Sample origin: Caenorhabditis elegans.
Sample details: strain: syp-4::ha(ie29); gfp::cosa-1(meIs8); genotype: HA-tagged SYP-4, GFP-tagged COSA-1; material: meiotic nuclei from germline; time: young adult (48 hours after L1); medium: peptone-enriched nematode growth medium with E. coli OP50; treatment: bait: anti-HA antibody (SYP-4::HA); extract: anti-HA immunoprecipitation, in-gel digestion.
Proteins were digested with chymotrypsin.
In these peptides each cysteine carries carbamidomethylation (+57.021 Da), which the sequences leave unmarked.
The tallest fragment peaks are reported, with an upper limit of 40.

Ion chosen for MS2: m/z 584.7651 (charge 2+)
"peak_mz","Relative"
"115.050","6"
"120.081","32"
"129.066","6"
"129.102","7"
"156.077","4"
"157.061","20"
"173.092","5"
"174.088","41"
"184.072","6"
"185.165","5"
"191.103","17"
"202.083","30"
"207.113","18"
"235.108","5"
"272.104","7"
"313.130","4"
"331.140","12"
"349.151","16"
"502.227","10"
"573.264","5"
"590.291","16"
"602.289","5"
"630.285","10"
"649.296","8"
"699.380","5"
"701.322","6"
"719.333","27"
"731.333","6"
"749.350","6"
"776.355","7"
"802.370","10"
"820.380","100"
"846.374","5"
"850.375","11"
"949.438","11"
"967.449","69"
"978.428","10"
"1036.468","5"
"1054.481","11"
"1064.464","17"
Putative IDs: {"NSFTERDQTA": "99%"}
PTMs: none
Intensity explained: 78%
Backbone bonds with an ion: 7 of 9
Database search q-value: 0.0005
Organism: Caenorhabditis elegans
Precursor neutral mass: 1167.516 Da
Termini: one end was not made by the enzyme
Fragment matches:
immonium F	120.081
y2-H2O	173.092
a2	174.088
b2-H2O	184.072
y2	191.103
b2	202.083
internal-SF-CO	207.113
internal-SF	235.108
b3-H2O	331.140
b3	349.151
internal-TERD	502.227
y5-NH3	573.264
y5	590.291
y6-H2O	701.322
y6	719.333
y7-H2O	802.370
y7	820.380
b7	850.375
y8-H2O	949.438
y8	967.449
b8	978.428
y9-H2O	1036.468
y9	1054.481